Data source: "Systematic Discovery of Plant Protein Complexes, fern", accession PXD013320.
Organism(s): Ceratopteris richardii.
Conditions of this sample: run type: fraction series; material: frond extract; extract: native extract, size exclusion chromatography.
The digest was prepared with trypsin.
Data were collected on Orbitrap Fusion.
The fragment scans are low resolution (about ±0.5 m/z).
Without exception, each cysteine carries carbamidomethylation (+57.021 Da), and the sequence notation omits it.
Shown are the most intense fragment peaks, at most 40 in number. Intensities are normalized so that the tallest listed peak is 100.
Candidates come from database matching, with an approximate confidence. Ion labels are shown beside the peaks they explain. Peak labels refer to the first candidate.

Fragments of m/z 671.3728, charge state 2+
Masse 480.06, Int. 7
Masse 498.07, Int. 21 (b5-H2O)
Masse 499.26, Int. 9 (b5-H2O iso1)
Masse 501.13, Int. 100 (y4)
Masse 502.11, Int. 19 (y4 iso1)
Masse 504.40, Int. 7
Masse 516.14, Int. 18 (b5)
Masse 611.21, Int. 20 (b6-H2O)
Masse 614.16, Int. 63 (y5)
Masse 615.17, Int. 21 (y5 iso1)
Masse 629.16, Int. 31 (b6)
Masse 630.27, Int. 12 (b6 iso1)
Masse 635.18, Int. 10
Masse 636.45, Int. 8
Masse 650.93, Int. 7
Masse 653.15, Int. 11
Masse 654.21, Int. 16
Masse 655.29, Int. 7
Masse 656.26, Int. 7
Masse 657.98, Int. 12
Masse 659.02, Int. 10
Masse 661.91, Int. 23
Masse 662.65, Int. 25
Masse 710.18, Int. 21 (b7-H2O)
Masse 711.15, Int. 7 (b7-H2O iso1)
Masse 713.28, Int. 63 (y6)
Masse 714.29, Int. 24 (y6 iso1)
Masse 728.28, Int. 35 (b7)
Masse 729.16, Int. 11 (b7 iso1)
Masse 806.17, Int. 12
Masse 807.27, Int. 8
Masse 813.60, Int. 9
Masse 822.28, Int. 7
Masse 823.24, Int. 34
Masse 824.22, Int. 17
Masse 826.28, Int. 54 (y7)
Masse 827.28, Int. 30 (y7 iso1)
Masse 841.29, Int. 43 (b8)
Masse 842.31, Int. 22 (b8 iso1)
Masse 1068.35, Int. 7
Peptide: SVDTLIVIPNDR
Reliability: fairly high, 90%
PTMs: none; Calculated monoisotopic mass: 1340.7300 Da; Precursor error: +0.8 ppm; Cleavages seen: 4 of 11; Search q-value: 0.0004; Order taken from the database: S1-L5, P9-R12